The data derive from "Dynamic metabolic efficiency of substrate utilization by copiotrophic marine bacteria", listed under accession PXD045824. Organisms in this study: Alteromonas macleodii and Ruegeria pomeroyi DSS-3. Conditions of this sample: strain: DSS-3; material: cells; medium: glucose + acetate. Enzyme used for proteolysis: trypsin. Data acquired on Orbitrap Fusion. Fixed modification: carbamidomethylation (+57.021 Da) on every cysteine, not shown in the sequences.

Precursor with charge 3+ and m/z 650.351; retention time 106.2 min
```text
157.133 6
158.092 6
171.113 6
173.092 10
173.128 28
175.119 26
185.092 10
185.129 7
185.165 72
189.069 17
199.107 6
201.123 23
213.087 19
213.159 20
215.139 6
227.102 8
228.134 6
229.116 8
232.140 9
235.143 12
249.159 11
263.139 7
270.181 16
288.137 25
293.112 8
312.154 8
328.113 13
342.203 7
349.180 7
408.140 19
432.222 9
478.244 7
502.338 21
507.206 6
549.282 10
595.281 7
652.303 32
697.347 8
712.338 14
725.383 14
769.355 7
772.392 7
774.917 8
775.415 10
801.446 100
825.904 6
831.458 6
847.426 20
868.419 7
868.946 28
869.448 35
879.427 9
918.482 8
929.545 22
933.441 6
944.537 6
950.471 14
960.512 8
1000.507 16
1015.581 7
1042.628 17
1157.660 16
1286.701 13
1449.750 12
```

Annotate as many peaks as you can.
y1 +R at 175.119, y4 +ILT at 502.338, y7 +PSD at 801.446, y8 +K at 929.545, y9 +L at 1042.628, y10 +D at 1157.660, y11 +E at 1286.701, y12 +Y at 1449.750, y12^2 at 725.383, y13^2 +V at 774.917, y15^2 +GM at 868.946, y16^2 +V at 918.482, b2 +IV at 213.159, b3 +G at 270.181, y1-NH3 at 158.092, b14-NH3^2 at 772.392, a2 at 185.165, int(PS) at 185.092, int(GM) at 189.069, int(LT) at 215.139, int(VY-CO) at 235.143, int(VY) at 263.139, int(VGM) at 288.137, int(YE) at 293.112, int(DIL) at 342.203, int(YED) at 408.140, int(VYED) at 507.206, y13^2 13C at 775.415, y15^2 13C at 869.448

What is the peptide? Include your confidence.
IVGMVYEDLKPSDILTR
Estimated confidence: near certain, 99%
Another precursor seems to contribute: TVPDVSLNAVANLGYAEGR (3+), giving b2 at 201.123, y2 at 232.140, y4 at 432.222, y5 at 595.281, y6 at 652.303, y8 at 879.427, y9 at 950.471